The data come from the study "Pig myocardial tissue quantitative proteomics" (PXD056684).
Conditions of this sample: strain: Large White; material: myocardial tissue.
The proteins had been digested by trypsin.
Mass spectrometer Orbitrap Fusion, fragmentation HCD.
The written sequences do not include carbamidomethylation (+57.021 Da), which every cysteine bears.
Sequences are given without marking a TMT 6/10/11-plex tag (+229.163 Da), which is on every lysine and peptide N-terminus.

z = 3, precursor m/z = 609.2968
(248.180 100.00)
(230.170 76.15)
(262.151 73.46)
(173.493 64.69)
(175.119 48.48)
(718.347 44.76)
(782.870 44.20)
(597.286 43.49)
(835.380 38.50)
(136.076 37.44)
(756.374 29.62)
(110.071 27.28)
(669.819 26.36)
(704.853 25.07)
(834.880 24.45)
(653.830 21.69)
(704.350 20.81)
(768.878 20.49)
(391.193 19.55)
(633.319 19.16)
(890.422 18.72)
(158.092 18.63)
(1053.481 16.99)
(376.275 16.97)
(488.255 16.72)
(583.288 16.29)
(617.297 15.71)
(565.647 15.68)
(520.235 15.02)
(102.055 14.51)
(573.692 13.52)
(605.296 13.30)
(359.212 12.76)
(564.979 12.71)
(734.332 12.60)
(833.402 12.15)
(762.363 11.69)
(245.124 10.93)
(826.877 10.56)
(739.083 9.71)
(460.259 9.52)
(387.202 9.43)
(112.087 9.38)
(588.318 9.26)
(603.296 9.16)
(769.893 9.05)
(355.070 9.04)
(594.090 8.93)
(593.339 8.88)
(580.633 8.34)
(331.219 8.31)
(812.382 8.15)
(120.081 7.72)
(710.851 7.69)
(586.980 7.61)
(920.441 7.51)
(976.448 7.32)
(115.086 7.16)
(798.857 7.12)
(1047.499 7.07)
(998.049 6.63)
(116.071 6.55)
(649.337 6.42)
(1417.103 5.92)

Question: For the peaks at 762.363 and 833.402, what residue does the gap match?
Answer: The gap is 71.039, which matches alanine (A), residue mass 71.037.

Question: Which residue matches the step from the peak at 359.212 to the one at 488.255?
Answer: The spacing of 129.043 matches glutamate (E), whose residue mass is 129.043.

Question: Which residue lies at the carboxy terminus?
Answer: Arginine, R.

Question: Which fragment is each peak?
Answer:
| m/z | ion |
|---|---|
| 175.119 | y1+ +R |
| 262.151 | y2+ +S |
| 391.193 | y3+ +E |
| 520.235 | y4+ +E |
| 633.319 | y5+ +L |
| 762.363 | y6+ +E |
| 833.402 | y7+ +A |
| 890.422 | y8+ +G |
| 1053.481 | y9+ +Y |
| 605.296 | y10++ +R |
| 669.819 | y11++ +E |
| 734.332 | y12++ +E |
| 359.212 | b1+ +E |
| 488.255 | b2+ +E |
| 617.297 | b3+ +E |
| 387.202 | b4++ +R |
| 597.286 | b8++ |
| 653.830 | b9++ +L |
| 718.347 | b10++ +E |
| 782.870 | b11++ +E |
| 158.092 | y1-NH3+ |
| 245.124 | y2-NH3+ |
| 756.374 | b4-NH3+ |
| 976.448 | b6-NH3+ |
| 1047.499 | b7-NH3+ |
| 331.219 | a1+ |
| 460.259 | a2+ |
| 603.296 | precursor-H2O+++ |
| 102.055 | imm E |
| 112.087 | imm R-NH3 |
| 136.076 | imm Y |
| 230.170 | intact tag |

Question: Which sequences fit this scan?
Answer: EEERYGAELEESR
Conf.: 99%

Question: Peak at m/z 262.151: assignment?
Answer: You are looking at y2+ at m/z 262.151, which corresponds to the last 2 residues (SR), charge 1+.

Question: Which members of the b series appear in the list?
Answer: b1, b2, b3, b4, b8, b9, b10 and b11.

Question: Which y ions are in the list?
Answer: y1, y2, y3, y4, y5, y6, y7, y8, y9, y10, y11 and y12.